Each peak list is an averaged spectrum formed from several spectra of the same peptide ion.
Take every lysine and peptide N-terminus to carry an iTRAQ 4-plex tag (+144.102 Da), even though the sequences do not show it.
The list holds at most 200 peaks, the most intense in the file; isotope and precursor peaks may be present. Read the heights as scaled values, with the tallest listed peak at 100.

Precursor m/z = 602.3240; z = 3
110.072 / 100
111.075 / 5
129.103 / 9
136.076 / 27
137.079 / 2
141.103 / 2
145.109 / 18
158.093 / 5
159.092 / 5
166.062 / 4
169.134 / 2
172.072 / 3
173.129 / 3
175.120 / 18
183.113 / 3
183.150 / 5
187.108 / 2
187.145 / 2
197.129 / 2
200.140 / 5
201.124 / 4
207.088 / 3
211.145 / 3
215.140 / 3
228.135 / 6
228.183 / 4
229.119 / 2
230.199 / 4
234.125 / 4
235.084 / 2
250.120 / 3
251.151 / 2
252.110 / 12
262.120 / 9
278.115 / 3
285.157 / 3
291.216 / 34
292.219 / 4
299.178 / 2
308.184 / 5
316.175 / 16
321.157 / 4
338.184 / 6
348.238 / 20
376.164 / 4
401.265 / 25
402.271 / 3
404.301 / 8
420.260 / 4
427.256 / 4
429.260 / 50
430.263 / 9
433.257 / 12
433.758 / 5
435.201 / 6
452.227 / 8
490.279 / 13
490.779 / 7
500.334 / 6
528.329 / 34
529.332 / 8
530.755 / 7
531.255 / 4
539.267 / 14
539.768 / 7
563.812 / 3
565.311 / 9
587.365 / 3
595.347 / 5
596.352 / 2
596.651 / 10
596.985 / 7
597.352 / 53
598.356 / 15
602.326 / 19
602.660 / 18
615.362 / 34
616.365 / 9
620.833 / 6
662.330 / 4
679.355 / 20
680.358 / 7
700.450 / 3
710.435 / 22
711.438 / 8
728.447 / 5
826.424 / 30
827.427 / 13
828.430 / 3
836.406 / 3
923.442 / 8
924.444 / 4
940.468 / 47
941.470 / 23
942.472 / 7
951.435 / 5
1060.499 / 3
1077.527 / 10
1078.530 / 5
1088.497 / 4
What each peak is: 175.12 -> y1, 338.18 -> y2, 452.23 -> y3, 565.31 -> y4, 679.36 -> y5, 826.42 -> y6, 940.47 -> y7, 1077.53 -> y8, 539.27 -> y8++, 316.18 -> b2, 429.26 -> b3, 528.33 -> b4, 615.36 -> b5, 728.45 -> b6, 433.26 -> b7++, 490.28 -> b8++, 563.81 -> b9++, 620.83 -> b10++, 158.09 -> y1-NH3, 321.16 -> y2-NH3, 435.20 -> y3-NH3, 662.33 -> y5-NH3, 923.44 -> y7-NH3, 1060.50 -> y8-NH3, 530.76 -> y8-NH3++, 597.35 -> b5-H2O, 710.44 -> b6-H2O, 401.27 -> a3, 500.33 -> a4, 587.37 -> a5, 700.45 -> a6, 596.65 -> parent-NH3+++, 602.33 -> parent+++, 173.13 -> int. SI-CO, 183.11 -> int. SI-H2O, 187.11 -> int. VS, 200.14 -> int. NL-CO, 201.12 -> int. SI, 228.14 -> int. NL, 234.13 -> int. NF-CO, 250.12 -> int. NY-CO, 251.15 -> int. IH, 252.11 -> int. HN, 262.12 -> int. NF, 278.12 -> int. NY, 376.16 -> int. NFN, 110.07 -> immonium H, 136.08 -> immonium Y, 145.11 -> whole tag, 111.08 -> immonium H isotope, 137.08 -> immonium Y isotope, 402.27 -> a3 isotope, 430.26 -> b3 isotope, 433.76 -> b7++ isotope, 490.78 -> b8++ isotope, 529.33 -> b4 isotope, 531.26 -> y8-NH3++ isotope, 539.77 -> y8++ isotope, 596.99 -> parent-NH3+++ isotope, 598.36 -> b5-H2O isotope, 602.66 -> parent+++ isotope, 616.37 -> b5 isotope, 680.36 -> y5 isotope, 711.44 -> b6-H2O isotope, 827.43 -> y6 isotope, 828.43 -> y6 2nd isotope, 924.44 -> y7-NH3 isotope, 941.47 -> y7 isotope, 942.47 -> y7 2nd isotope, 1078.53 -> y8 isotope
Peptide: GNLVSIHNFNINYR (99%)
Elemental formula: C78[13C]3H125N24[15N]O22; Monoisotopic mass: 1803.9502 Da; Explained intensity: 85%; Bonds covered: 12 of 13; Order not fixed by the main ion series: G1-N2

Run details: The sample was obtained from Plasmodium falciparum. MS2 fragmentation method: HCD.